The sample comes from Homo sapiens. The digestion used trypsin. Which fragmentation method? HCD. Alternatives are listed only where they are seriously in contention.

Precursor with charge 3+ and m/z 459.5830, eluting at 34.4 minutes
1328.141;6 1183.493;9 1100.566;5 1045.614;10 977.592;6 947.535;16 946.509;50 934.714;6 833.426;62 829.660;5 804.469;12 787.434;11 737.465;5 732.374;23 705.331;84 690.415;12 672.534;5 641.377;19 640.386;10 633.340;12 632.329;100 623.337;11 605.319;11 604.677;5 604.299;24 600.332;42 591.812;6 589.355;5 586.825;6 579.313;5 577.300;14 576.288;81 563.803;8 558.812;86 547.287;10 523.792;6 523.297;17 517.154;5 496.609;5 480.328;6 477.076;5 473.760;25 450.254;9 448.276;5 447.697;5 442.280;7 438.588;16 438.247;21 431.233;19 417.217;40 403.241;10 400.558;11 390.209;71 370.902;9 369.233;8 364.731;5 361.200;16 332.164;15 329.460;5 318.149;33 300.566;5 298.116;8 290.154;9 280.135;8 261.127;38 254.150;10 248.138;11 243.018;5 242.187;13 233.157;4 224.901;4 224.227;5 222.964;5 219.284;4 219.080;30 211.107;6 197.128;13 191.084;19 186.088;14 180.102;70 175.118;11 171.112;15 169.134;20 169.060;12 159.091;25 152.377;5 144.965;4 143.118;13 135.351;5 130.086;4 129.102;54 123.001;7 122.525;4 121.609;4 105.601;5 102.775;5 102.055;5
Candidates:
1. IM[Oxidation]AVIKEWGTGR | 0.99
Chemical formula: C61H101N17O17S; Mass error: -0.8 ppm; From protein: Sarcoplasmic/endoplasmic reticulum calcium ATPase 1 (ATP2A1, O14983); Measured neutral mass: 1375.727 Da
Ion assignments: 175.118 -> y1+ | 390.209 -> y4+ | 576.288 -> y5+ | 705.331 -> y6+ | 833.426 -> y7+ | 417.217 -> y7++ | 946.509 -> y8+ | 473.760 -> y8++ | 523.297 -> y9++ | 558.812 -> y10++ | 632.329 -> y11++ | 261.127 -> b2+ | 332.164 -> b3+ | 431.233 -> b4+ | 280.135 -> y5-NH3++ | 600.332 -> y11-CH4SO++ | 197.128 -> b2-CH4SO+ | 438.247 -> precursor-CH4SO+++ | 143.118 -> internal AV-CO | 171.112 -> internal AV | 191.084 -> internal M[Oxidation]A-CO | 219.080 -> internal M[Oxidation]A | 242.187 -> internal IK | 318.149 -> internal M[Oxidation]AV | 102.055 -> immonium E | 159.091 -> immonium W